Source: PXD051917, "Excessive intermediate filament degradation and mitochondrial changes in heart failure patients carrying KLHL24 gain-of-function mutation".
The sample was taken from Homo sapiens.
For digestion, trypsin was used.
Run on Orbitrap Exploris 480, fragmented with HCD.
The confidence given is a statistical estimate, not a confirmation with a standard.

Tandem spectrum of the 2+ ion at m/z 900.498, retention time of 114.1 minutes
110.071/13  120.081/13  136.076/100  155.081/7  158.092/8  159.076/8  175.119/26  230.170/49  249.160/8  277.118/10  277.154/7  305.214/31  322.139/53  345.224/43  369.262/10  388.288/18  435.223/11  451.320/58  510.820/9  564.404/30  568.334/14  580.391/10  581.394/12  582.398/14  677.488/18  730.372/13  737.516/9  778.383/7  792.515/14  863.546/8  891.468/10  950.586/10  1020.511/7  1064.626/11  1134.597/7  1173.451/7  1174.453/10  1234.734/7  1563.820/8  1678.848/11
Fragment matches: imm(Y) = 136.08, b2 = 159.08, internal-YL-28 = 249.16, internal-YL = 277.15, tag ion = 305.21, b3 = 322.14, b4 = 435.22, y1 = 451.32, y2 = 564.40, y3 = 677.49, y4 = 792.52, y5 = 863.55, y6 = 950.59, y7 = 1064.63, y9 = 1234.73
Sequences that fit:
- SAYLMGLNSADLLK(tmtpro), 99%
PTMs: a TMTpro tag on K14
Bond coverage: 11 of 13